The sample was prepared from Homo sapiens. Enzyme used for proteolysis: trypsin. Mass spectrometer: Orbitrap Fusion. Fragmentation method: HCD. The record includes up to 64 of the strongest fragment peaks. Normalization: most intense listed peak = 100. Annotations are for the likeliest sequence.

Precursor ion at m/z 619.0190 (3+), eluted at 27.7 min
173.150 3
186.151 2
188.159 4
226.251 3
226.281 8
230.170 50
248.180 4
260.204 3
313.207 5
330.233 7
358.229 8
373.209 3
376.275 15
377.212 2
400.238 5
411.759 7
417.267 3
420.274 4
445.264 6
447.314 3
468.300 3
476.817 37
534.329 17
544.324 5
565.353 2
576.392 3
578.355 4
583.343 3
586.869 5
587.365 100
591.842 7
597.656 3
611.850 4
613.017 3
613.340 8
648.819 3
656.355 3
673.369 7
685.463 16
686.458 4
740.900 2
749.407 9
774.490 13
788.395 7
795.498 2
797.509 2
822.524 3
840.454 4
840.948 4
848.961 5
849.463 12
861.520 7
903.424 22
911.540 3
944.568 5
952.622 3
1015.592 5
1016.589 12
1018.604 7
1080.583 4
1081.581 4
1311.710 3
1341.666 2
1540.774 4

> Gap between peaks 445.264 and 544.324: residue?
Taking the difference yields 99.060, in agreement with valine (V), residue mass 99.068.

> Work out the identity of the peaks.
m/z 376.275: y1
m/z 420.274: y5 2+
m/z 952.622: y6
m/z 476.817: y6 2+
m/z 534.329: y7 2+
m/z 591.842: y8 2+
m/z 1311.710: y9
m/z 656.355: y9 2+
m/z 749.407: y11 2+
m/z 358.229: b1
m/z 445.264: b2
m/z 544.324: b3
m/z 673.369: b4
m/z 788.395: b5
m/z 903.424: b6
m/z 685.463: y4-NH3
m/z 822.524: y5-NH3
m/z 411.759: y5-NH3 2+
m/z 468.300: y6-NH3 2+
m/z 740.900: y11-NH3 2+
m/z 330.233: a1
m/z 417.267: a2
m/z 613.017: p-H2O 3+
m/z 613.340: p-NH3 3+
m/z 230.170: intact tag

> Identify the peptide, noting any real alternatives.
[+229.1629]-QSVEN[+0.9840]DIHGLRK[+229.1629]
Posterior probability: 0.99

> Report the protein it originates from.
Keratin, type I cytoskeletal 18 (KRT18, P05783), residues 176 to 187.